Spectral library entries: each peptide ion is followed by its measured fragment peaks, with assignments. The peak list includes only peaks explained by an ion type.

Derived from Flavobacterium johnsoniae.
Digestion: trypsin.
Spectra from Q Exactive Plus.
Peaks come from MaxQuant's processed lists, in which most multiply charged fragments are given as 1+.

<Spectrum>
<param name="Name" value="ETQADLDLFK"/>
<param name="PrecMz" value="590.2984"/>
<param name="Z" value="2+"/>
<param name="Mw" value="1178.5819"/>
<mz_array>203.102 213.087 229.118 230.114 294.181 341.146 407.266 466.246 522.294 635.377 750.406 821.438 932.476 949.509</mz_array>
<intensity_array>163 177 87 101 485 433 64 208 234 233 671 999 218 110</intensity_array>
<label>"a2" "b2-H2O" "int DL" "int TQ" "y2" "b3-H2O" "y3" "y8-H2O(2+)" "y4" "y5" "y6" "y7" "y8-NH3" "y8"</label>
</Spectrum>
Confidence in the match: confident, 99%